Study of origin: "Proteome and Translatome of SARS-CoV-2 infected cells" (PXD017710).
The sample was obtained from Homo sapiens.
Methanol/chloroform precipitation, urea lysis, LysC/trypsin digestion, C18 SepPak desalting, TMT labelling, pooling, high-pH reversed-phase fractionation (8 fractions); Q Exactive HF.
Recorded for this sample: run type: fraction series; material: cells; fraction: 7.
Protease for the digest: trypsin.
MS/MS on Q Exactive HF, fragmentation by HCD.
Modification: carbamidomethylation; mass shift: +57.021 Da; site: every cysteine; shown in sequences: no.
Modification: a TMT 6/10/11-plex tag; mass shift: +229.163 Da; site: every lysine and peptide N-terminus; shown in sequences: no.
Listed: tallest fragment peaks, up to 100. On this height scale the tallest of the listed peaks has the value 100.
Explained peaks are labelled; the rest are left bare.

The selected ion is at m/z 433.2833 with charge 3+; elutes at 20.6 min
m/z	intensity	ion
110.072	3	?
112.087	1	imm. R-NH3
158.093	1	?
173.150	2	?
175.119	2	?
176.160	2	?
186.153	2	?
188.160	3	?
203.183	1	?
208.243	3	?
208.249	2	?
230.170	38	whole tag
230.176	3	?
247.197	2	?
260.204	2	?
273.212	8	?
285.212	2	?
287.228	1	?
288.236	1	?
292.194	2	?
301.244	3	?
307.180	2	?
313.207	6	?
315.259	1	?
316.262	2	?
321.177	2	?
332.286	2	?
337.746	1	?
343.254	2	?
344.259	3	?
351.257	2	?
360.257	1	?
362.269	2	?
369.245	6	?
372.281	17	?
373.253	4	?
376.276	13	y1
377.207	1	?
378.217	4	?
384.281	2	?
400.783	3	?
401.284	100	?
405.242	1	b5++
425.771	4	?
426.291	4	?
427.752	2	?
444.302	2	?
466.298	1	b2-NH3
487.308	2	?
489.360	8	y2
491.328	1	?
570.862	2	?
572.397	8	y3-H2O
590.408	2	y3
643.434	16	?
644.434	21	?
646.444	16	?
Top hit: RPPQTIK [0.90]
Molecular formula: C53[13C]8H106N14[15N]2O14; Monoisotopic mass: 1296.8284 Da; Matched intensity: 21%; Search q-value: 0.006; From protein: GDP-D-glucose phosphorylase 1 (GDPGP1, Q6ZNW5); Location: 107-113; Measured neutral mass: 1296.828 Da; Order not shown by the fragments: R1-Q4